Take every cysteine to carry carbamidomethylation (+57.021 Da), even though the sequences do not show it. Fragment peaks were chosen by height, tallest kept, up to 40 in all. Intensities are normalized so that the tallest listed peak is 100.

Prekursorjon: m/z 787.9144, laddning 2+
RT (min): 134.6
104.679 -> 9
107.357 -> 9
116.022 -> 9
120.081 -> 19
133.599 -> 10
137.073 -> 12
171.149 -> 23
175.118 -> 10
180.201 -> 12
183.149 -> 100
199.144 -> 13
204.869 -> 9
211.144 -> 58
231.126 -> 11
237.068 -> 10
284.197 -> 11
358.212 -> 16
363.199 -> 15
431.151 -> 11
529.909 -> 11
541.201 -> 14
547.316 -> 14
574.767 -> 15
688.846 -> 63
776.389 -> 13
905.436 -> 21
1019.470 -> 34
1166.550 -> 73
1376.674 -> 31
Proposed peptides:
  VVPIFNENDAISTR (confidence 0.99)
Elemental formula: C69H111N19O23
Precursor mass error: +2.7 ppm
Protein match: Delta-1-pyrroline-5-carboxylate synthase (LOC112279186, A0A7I4D605)
Protein positions: 146-159
Species: Physcomitrium patens
Peak annotations:
104.679 -> 9 ?
107.357 -> 9 ?
116.022 -> 9 ?
120.081 -> 19 immonium F
133.599 -> 10 ?
137.073 -> 12 ?
171.149 -> 23 a2
175.118 -> 10 y1
180.201 -> 12 ?
183.149 -> 100 int PI-CO
199.144 -> 13 b2
204.869 -> 9 ?
211.144 -> 58 int PI
231.126 -> 11 ?
237.068 -> 10 ?
284.197 -> 11 ?
358.212 -> 16 int PIF
363.199 -> 15 y3
431.151 -> 11 ?
529.909 -> 11 ?
541.201 -> 14 ?
547.316 -> 14 y5
574.767 -> 15 y10-H2O++
688.846 -> 63 y12++
776.389 -> 13 y7
905.436 -> 21 y8
1019.470 -> 34 y9
1166.550 -> 73 y10
1376.674 -> 31 y12

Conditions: Sampled organism(s): Physcomitrium patens. The study asks how loss of the plastid/mitochondrial glutathione reductase GR1 affects the moss proteome and redox balance. Wild-type background (redox sensor line) and gr1 knockout protonema were metabolically labelled with 15N and mixed, under low light or after 1 h of high light, with one label swap per light condition. The proteins were cleaved with trypsin. Fragmentation was carried out by HCD, with Q Exactive as the instrument.